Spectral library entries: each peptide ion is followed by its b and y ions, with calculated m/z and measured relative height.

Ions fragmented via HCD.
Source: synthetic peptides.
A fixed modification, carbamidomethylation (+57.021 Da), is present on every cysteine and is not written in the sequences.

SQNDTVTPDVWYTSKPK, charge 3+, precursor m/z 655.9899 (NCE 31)
147.113 90 "y1+"
216.098 999 "b2+"
244.166 320 "y2+"
330.141 60 "b3+"
362.205 30 "y6++"
372.261 60 "y3+"
445.168 100 "b4+"
455.245 70 "y7++"
459.293 120 "y4+"
504.779 70 "y8++"
546.215 80 "b5+"
560.340 440 "y5+"
610.819 819 "y10++"
645.284 80 "b6+"
661.343 599 "y11++"
710.877 190 "y12++"
723.404 629 "y6+"
746.332 80 "b7+"
761.401 230 "y13++"
818.914 170 "y14++"
875.936 410 "y15++"
909.483 480 "y7+"
958.411 30 "b9+"
1008.551 150 "y8+"
1057.480 60 "b10+"
1123.578 80 "y9+"
1220.631 939 "y10+"
1321.679 410 "y11+"
1420.747 60 "y12+"
1521.795 20 "y13+"

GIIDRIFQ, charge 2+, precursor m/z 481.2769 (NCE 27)
147.076 230 "y1+"
171.113 180 "b2+"
284.197 20 "b3+"
294.145 130 "y2+"
396.224 160 "y6++"
555.325 70 "b5+"
563.330 60 "y4+"
668.409 140 "b6+"
678.357 440 "y5+"
791.441 999 "y6+"
815.477 250 "b7+"

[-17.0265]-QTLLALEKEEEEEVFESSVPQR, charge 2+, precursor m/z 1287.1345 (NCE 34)
175.119 160 "y1+"
303.178 40 "y2+"
326.171 170 "b3+"
400.230 719 "y3+"
439.255 999 "b4+"
499.299 80 "y4+"
510.292 849 "b5+"
586.331 100 "y5+"
623.376 160 "b6+"
673.363 350 "y6+"
802.405 160 "y7+"
911.429 30 "y15++"
949.474 250 "y8+"
1009.556 90 "b9+"
1048.542 140 "y9+"
1138.599 40 "b10+"
1177.585 140 "y10+"
1306.627 130 "y11+"
1435.670 100 "y12+"
1564.713 130 "y13+"
1693.755 130 "y14+"
1821.850 50 "y15+"
1950.893 40 "y16+"

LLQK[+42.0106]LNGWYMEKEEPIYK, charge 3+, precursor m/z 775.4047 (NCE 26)
147.113 180 "y1+"
227.175 290 "b2+"
310.176 190 "y2+"
355.234 330 "b3+"
520.313 140 "y4+"
525.340 290 "b4+"
665.323 50 "y10++"
786.874 270 "y12++"
843.895 769 "y13++"
900.437 939 "y14++"
985.490 909 "y15++"
1035.536 70 "y8+"
1049.519 999 "y16++"

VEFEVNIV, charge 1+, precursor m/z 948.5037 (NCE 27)
229.118 400 "b2+"
345.213 70 "y3+"
376.187 569 "b3+"
505.229 999 "b4+"
604.298 410 "b5+"
718.341 430 "b6+"
831.425 599 "b7+"